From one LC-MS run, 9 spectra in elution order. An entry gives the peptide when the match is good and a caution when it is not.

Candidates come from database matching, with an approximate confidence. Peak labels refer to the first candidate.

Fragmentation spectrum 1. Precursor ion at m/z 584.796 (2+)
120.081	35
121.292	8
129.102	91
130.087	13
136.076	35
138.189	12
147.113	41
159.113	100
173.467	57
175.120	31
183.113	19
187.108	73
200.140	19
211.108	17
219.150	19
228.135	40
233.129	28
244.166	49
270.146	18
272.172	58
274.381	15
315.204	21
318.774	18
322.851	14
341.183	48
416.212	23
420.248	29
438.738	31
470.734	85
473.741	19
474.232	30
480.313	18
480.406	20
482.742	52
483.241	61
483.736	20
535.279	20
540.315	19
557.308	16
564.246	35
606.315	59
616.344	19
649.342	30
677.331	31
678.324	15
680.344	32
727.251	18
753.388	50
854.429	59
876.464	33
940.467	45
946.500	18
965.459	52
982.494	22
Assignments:
| m/z | ion |
|---|---|
| 147.113 | y1 |
| 420.248 | y3 |
| 535.279 | y4 |
| 606.315 | y5 |
| 753.388 | y6 |
| 854.429 | y7 |
| 982.494 | y8 |
| 187.108 | b2 |
| 416.212 | b4 |
| 129.102 | y1-H2O |
| 130.087 | y1-NH3 |
| 965.459 | y8-NH3 |
| 482.742 | y8-H2O++ |
| 483.241 | y8-NH3++ |
| 159.113 | a2 |
| 120.081 | imm. F |
Interpretation: SVQTFADK[+58.0055]SK
Posterior probability: 75%
Runners-up: none close

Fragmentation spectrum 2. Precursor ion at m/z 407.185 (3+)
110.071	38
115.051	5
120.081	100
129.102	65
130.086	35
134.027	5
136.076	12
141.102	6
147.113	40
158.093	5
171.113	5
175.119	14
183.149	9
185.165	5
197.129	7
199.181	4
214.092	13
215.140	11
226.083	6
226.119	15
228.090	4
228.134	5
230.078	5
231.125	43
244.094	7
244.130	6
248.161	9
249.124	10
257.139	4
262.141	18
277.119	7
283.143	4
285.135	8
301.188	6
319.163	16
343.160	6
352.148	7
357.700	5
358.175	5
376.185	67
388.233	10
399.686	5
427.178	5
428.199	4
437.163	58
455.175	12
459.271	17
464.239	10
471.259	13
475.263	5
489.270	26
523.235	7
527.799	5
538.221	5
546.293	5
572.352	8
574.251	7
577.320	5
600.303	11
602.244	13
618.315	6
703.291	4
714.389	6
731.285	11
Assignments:
| m/z | ion |
|---|---|
| 147.113 | y1 |
| 262.141 | y2 |
| 319.163 | y3 |
| 376.185 | y4 |
| 489.270 | y5 |
| 618.315 | y6 |
| 455.175 | b3 |
| 228.090 | b3++ |
| 602.244 | b4 |
| 731.285 | b5 |
| 129.102 | y1-H2O |
| 130.086 | y1-NH3 |
| 244.130 | y2-H2O |
| 358.175 | y4-H2O |
| 471.259 | y5-H2O |
| 600.303 | y6-H2O |
| 437.163 | b3-H2O |
| 427.178 | a3 |
| 574.251 | a4 |
| 703.291 | a5 |
| 115.051 | internal GG |
| 171.113 | internal LG |
| 228.134 | internal LGG |
| 230.078 | internal GGD |
| 249.124 | internal FE-CO |
| 257.139 | internal HF-CO |
| 277.119 | internal FE |
| 285.135 | internal HF |
| 343.160 | internal LGGD |
| 110.071 | imm. H |
| 120.081 | imm. F |
Interpretation: [+27.9949]-C[+58.0055]KHFELGGDK
Posterior probability: 75%
Runners-up: none close

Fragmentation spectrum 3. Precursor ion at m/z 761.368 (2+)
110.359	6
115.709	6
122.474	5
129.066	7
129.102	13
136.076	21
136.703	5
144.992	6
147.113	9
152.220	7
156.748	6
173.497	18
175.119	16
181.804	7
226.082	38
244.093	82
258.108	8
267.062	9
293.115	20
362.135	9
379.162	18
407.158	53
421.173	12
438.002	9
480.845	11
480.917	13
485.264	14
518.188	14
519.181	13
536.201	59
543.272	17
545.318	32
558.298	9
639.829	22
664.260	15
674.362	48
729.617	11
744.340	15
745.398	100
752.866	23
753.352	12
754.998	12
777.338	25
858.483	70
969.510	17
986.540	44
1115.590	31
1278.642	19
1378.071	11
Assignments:
| m/z | ion |
|---|---|
| 147.113 | y1 |
| 545.318 | y4 |
| 674.362 | y5 |
| 745.398 | y6 |
| 858.483 | y7 |
| 986.540 | y8 |
| 1115.590 | y9 |
| 558.298 | y9++ |
| 1278.642 | y10 |
| 639.829 | y10++ |
| 244.093 | b2 |
| 407.158 | b3 |
| 536.201 | b4 |
| 664.260 | b5 |
| 777.338 | b6 |
| 129.102 | y1-H2O |
| 969.510 | y8-NH3 |
| 485.264 | y8-NH3++ |
| 226.082 | b2-H2O |
| 518.188 | b4-H2O |
| 519.181 | b4-NH3 |
| 379.162 | a3 |
| 752.866 | prec-NH3++ |
| 258.108 | internal EQ |
| 293.115 | internal YE |
| 421.173 | internal QYE |
| 136.076 | imm. Y |
Interpretation: [+27.9949]-SQYEQLAEQNRK
Posterior probability: 90%
Runners-up: none close
Mods: formylation on the N-terminus
Elemental formula: C63H100N20O24
Cleavages seen: 8 of 11
Taxon: Homo sapiens

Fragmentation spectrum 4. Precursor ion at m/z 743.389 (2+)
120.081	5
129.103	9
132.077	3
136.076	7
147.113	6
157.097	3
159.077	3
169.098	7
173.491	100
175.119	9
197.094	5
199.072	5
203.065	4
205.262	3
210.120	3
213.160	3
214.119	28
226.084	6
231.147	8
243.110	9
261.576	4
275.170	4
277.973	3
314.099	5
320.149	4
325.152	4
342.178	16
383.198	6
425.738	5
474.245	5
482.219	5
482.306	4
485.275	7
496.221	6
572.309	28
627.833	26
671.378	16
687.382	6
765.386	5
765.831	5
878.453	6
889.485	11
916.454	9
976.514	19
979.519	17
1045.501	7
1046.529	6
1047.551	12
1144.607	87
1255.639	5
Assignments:
| m/z | ion |
|---|---|
| 147.113 | y1 |
| 275.170 | y3 |
| 485.275 | y5 |
| 572.309 | y6 |
| 671.378 | y7 |
| 889.485 | y9 |
| 976.514 | y10 |
| 1047.551 | y11 |
| 1144.607 | y12 |
| 214.119 | b2 |
| 342.178 | b3 |
| 129.103 | y1-H2O |
| 1255.639 | y13-NH3 |
| 627.833 | y13-H2O++ |
| 197.094 | b2-NH3 |
| 325.152 | b3-NH3 |
| 159.077 | internal AS |
| 169.098 | internal PA |
| 226.084 | internal N[-17.0265]GA |
| 243.110 | internal NQ |
| 120.081 | imm. F |
Interpretation: VNQPASFAVSLN[-17.0265]GAK
Posterior probability: 70%
Runners-up: none close

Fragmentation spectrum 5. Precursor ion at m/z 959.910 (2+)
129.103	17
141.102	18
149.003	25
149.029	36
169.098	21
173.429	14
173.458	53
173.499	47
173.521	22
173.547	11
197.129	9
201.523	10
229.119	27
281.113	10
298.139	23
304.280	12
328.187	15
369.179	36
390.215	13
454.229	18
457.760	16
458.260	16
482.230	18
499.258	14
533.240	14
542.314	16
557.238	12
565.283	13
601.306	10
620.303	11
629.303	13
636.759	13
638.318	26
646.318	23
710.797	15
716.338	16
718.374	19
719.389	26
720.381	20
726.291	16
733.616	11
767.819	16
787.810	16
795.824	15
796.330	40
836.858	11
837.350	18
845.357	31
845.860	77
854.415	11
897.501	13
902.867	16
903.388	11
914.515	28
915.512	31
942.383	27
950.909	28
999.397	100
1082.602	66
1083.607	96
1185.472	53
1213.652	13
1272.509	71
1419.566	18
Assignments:
| m/z | ion |
|---|---|
| 565.283 | y4 |
| 726.291 | y5 |
| 942.383 | y7 |
| 999.397 | y8 |
| 1185.472 | y9 |
| 1272.509 | y10 |
| 636.759 | y10++ |
| 1419.566 | y11 |
| 795.824 | y13++ |
| 845.357 | y14++ |
| 902.867 | y15++ |
| 229.119 | b2 |
| 328.187 | b3 |
| 499.258 | b5 |
| 646.318 | b6 |
| 129.103 | y1-H2O |
| 482.230 | b5-NH3 |
| 629.303 | b6-NH3 |
| 716.338 | b7-NH3 |
| 950.909 | prec-NH3++ |
| 796.330 | y13++ isotope |
| 845.860 | y14++ isotope |
Interpretation: LDVGNFSWGSEC[+58.0055]C[+58.0055]TRK with an M+1 precursor
Posterior probability: 99%
Runners-up: none close
Mods: carboxymethylation on C12 and carboxymethylation on C13
Elemental formula: C80H120N22O29S2
Cleavages seen: 10 of 15
Taxon: Homo sapiens

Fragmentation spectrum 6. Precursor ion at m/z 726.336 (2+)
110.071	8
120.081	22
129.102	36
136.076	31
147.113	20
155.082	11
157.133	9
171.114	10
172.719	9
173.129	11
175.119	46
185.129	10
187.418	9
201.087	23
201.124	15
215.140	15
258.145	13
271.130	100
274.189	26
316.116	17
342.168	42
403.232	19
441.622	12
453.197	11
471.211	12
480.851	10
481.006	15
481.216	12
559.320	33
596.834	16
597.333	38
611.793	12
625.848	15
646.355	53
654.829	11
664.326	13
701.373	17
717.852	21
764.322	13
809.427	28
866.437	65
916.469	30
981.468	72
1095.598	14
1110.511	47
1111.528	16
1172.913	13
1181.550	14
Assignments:
| m/z | ion |
|---|---|
| 175.119 | y1 |
| 274.189 | y2 |
| 403.232 | y3 |
| 559.320 | y5 |
| 646.355 | y6 |
| 866.437 | y8 |
| 981.468 | y9 |
| 1110.511 | y10 |
| 1181.550 | y11 |
| 271.130 | b2 |
| 342.168 | b3 |
| 471.211 | b4 |
| 453.197 | b4-H2O |
| 157.133 | internal LA-CO |
| 185.129 | internal LA |
| 201.087 | internal AE |
| 316.116 | internal AED |
| 136.076 | imm. Y |
Interpretation: [+27.9949]-ELAEDGYSGVEVR
Posterior probability: 90%
Runners-up: none close
Mods: formylation on the N-terminus
Elemental formula: C61H94N16O25
Cleavages seen: 9 of 12
Taxon: Homo sapiens

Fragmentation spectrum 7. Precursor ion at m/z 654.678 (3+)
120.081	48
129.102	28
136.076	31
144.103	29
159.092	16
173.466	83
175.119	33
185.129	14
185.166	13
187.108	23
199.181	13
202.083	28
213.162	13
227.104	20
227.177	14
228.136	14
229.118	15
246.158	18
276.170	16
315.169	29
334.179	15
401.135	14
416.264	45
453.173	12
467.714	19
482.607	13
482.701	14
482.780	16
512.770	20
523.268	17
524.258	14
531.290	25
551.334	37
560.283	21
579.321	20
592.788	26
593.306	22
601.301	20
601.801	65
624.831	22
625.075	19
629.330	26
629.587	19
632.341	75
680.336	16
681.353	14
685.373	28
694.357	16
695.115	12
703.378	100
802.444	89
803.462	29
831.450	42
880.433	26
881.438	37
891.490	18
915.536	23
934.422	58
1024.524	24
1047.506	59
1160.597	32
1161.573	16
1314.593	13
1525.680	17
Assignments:
| m/z | ion |
|---|---|
| 175.119 | y1 |
| 246.158 | y2 |
| 416.264 | y4 |
| 531.290 | y5 |
| 632.341 | y6 |
| 703.378 | y7 |
| 802.444 | y8 |
| 915.536 | y9 |
| 334.179 | b2 |
| 934.422 | b7 |
| 467.714 | b7++ |
| 1047.506 | b8 |
| 524.258 | b8++ |
| 1160.597 | b9 |
| 685.373 | y7-H2O |
| 120.081 | imm. F |
Interpretation: FK[+58.0055]DEQIDILVATDVAAR
Posterior probability: 70%
Runners-up: none close

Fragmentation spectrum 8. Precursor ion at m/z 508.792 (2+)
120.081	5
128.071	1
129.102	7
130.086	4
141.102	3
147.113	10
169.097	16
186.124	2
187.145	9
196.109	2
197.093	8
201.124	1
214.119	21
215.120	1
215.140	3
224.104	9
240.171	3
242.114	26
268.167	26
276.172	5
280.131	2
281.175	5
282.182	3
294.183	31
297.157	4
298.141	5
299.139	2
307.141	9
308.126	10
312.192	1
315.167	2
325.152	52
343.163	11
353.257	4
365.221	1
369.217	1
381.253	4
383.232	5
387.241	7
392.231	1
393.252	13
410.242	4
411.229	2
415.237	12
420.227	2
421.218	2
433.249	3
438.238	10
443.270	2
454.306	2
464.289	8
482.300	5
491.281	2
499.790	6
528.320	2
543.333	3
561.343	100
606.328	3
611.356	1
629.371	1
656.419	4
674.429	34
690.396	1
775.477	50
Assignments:
| m/z | ion |
|---|---|
| 147.113 | y1 |
| 294.183 | y2 |
| 393.252 | y3 |
| 464.289 | y4 |
| 561.343 | y5 |
| 281.175 | y5++ |
| 674.429 | y6 |
| 775.477 | y7 |
| 242.114 | b2 |
| 343.163 | b3 |
| 129.102 | y1-H2O |
| 130.086 | y1-NH3 |
| 276.172 | y2-H2O |
| 224.104 | b2-H2O |
| 325.152 | b3-H2O |
| 438.238 | b4-H2O |
| 606.328 | b6-H2O |
| 214.119 | a2 |
| 315.167 | a3 |
| 499.790 | prec-H2O++ |
| 141.102 | internal PA-CO |
| 169.097 | internal PA |
| 187.145 | internal TL-CO |
| 201.124 | internal VT |
| 215.140 | internal TL |
| 268.167 | internal PAV |
| 282.182 | internal LPA |
| 312.192 | internal TLP |
| 381.253 | internal LPAV |
| 383.232 | internal TLPA |
| 415.237 | internal PAVF |
| 120.081 | imm. F |
Interpretation: [+27.9949]-NVTLPAVFK
Posterior probability: 90%
Runners-up: none close
Mods: formylation on the N-terminus
Elemental formula: C48H77N11O13
Cleavages seen: 7 of 8
Taxon: Homo sapiens

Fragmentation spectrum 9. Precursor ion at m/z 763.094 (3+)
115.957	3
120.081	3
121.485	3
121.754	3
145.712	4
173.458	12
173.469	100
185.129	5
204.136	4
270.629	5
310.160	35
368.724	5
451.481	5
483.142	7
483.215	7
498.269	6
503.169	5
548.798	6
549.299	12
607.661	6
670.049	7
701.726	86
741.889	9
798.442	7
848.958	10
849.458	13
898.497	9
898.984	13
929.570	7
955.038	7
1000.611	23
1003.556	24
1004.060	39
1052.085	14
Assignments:
| m/z | ion |
|---|---|
| 548.798 | y9++ |
| 741.889 | y13++ |
| 798.442 | y14++ |
| 848.958 | y15++ |
| 898.497 | y16++ |
| 955.038 | y17++ |
| 1003.556 | y18++ |
| 1052.085 | y19++ |
| 701.726 | y19+++ |
| 185.129 | b2 |
| 849.458 | y15++ isotope |
| 1004.060 | y18++ isotope |
Interpretation: LAPPLVTLLSGEPEVQYVALR with a sodium ion in place of a proton (+21.982 Da) (unlocalised)
Posterior probability: 40%
Runners-up: none close

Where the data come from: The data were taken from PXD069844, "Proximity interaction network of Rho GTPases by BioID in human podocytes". The specimen is from Homo sapiens. Recorded for this sample: material: immortalized podocytes, streptavidin pulldown; treatment: BioID bait Cdc42; genotype: wild type. Peptides were generated by digestion with trypsin. Data acquired on Orbitrap Fusion.